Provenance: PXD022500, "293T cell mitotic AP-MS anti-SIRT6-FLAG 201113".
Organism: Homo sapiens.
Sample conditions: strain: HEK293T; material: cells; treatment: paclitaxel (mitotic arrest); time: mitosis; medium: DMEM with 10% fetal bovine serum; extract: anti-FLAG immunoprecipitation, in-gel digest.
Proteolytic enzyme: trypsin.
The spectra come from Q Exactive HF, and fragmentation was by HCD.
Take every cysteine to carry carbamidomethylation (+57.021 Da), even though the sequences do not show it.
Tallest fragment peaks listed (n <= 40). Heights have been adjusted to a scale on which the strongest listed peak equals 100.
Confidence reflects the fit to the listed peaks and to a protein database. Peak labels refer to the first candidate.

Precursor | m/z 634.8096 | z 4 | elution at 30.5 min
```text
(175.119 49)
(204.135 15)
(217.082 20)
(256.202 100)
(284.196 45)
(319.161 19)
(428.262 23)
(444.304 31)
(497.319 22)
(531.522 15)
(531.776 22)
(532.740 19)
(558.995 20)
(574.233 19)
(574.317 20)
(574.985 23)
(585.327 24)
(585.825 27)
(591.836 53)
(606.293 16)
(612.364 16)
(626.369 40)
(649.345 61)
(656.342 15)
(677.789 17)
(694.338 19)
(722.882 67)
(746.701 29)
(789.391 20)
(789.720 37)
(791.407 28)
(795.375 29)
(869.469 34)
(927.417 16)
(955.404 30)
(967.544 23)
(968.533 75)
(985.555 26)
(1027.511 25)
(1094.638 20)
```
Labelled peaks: y1 = 175.119; y4 = 428.262; y10 2+ = 591.836; y11 2+ = 649.345; y12 2+ = 722.882; y13 2+ = 791.407; y18 3+ = 746.701; y19 3+ = 789.391; b7 = 795.375; b8 = 955.404; b11 2+ = 677.789; a8 = 927.417; y19 3+ M+1 = 789.720
Candidate: (+42.01)-GAQDRPQCHFDIEINREPVGR
ID confidence: highly likely, 90%
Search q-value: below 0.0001 | Measured neutral mass: 2535.209 Da | Order not fixed by the main ion series: G1-A2, D4-Q7, I12-E17, P18-G20